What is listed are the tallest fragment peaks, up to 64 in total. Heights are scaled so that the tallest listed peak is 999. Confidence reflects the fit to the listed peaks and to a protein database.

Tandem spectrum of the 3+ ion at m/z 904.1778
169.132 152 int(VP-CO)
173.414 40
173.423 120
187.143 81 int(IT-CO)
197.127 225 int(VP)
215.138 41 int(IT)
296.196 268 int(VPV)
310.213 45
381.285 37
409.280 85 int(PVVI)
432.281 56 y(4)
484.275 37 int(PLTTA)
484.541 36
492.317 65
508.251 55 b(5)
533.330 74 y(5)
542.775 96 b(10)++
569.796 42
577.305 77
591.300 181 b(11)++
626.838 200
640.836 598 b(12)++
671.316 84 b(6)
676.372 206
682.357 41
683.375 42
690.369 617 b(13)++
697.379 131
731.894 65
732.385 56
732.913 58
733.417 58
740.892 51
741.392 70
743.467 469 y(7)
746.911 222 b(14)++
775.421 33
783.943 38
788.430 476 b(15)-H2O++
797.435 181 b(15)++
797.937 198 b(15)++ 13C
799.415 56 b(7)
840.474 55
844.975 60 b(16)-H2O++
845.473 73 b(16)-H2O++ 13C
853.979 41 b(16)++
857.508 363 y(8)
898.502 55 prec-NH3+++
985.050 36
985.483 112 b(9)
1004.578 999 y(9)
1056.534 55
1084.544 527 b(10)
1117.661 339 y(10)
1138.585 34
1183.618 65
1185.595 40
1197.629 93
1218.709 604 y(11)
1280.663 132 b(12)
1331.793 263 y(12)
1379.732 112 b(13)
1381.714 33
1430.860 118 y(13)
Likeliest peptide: GVVDHYKGEVPVVITIFNPLTTAIK
Chance of being right: 99%
Not ruled out: nothing close
Mods: none
Calculated monoisotopic mass: 2709.5105 Da
Precursor error: +0.4 ppm
Species: Enterocloster citroniae
Precursor neutral mass: 2709.512 Da
Order not shown by the fragments: G1-H5, G8-E9, P19-L20, T22-K25

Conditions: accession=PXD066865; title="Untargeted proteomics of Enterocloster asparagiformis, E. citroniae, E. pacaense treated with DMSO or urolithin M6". Sample details: material: cell lysate; treatment: vehicle (DMSO); time: 4 h. Digestion: trypsin. Tandem mass spectra were obtained on Orbitrap Fusion.